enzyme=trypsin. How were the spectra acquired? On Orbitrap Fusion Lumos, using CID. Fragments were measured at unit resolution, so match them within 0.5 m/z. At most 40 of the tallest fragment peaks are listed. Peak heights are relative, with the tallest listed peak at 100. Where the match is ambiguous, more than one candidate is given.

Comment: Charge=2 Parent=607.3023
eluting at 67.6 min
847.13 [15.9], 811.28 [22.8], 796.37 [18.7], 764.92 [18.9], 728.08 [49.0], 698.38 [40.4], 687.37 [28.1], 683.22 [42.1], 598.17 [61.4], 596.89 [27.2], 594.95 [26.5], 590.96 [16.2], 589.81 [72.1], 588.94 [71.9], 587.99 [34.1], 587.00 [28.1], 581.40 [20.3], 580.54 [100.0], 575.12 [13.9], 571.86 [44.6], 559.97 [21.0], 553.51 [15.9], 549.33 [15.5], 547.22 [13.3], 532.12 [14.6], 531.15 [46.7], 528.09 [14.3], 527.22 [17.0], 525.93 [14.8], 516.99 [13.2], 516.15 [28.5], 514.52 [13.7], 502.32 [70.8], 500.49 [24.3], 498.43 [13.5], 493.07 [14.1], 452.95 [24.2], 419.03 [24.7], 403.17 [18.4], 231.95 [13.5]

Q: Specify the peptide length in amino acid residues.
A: Length: 11 residues.

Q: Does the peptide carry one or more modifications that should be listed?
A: Yes - cyclisation to pyroglutamate on the N-terminus and carbamidomethylation on C5.

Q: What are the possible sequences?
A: (-17.03)-QVVGC(+57.02)GVQLDR
Probability: 98%

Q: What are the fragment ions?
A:
ion	m/z
y3	403.17
y9(2+)	502.32
b5	527.22
y4	531.15
y4 iso1	532.12
parent-18(2+)	598.17
b7	683.22
y6	687.37
b8	811.28

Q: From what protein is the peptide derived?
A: Uncharacterized protein (PIBRA_LOCUS324, A0A9P0SHD0, Pieris brassicae), residues 107 to 117.

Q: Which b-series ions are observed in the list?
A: b5, b7 and b8.

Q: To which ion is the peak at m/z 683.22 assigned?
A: The peak at m/z 683.22 is b7: the first 7 residues (QVVGCGV), charge 1+.

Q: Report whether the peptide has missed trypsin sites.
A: None were missed.